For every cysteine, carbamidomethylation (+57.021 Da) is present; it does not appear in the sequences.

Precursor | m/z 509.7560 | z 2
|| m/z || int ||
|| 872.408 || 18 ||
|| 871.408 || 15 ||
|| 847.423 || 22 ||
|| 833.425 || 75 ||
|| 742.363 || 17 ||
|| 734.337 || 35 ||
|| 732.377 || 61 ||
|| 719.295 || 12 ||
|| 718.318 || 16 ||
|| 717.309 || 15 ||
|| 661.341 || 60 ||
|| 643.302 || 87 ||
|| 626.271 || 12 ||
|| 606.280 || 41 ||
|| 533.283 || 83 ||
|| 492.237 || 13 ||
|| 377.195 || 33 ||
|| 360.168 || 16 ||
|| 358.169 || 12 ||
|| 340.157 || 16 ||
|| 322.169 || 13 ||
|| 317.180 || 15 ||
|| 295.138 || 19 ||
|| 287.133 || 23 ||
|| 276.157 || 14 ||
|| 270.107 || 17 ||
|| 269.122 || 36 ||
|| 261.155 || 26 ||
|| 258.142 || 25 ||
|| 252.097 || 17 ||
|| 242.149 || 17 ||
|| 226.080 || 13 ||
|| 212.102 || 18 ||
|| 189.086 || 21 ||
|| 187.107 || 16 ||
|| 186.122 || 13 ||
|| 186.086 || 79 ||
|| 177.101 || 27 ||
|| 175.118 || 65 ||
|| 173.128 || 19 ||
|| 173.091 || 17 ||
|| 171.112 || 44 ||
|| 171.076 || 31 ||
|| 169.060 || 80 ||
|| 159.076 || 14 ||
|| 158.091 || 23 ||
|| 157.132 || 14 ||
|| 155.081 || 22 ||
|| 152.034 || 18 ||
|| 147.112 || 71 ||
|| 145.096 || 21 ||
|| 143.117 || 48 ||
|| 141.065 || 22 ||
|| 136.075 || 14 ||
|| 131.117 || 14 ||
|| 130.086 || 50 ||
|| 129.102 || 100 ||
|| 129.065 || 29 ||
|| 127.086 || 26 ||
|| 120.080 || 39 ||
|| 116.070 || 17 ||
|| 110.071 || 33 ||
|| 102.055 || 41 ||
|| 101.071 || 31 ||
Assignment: GQTAQGVAMR
Chance of being right: 99%
Modified residues: none
Elemental formula: C40H71N15O14S
Theoretical neutral mass: 1017.5026 Da
Precursor mass error: -5.0 ppm
Source protein: Eukaryotic translation initiation factor 5B (DASC09_022390, A0AAV5QJK6)
Residues: 887-896
Observed mass: 1017.497 Da
Peaks accounted for: 101.071 -> imm. Q, 158.091 -> a2, 169.060 -> b2-NH3, 175.118 -> y1, 186.086 -> b2, 269.122 -> b3-H2O, 270.107 -> b3-NH3, 287.133 -> b3, 340.157 -> b4-H2O, 358.169 -> b4, 360.168 -> y3-NH3, 377.195 -> y3, 533.283 -> y5, 661.341 -> y6, 732.377 -> y7, 833.425 -> y8

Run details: The proteins underwent trypsin digestion. Spectra were recorded on Q Exactive using HCD fragmentation.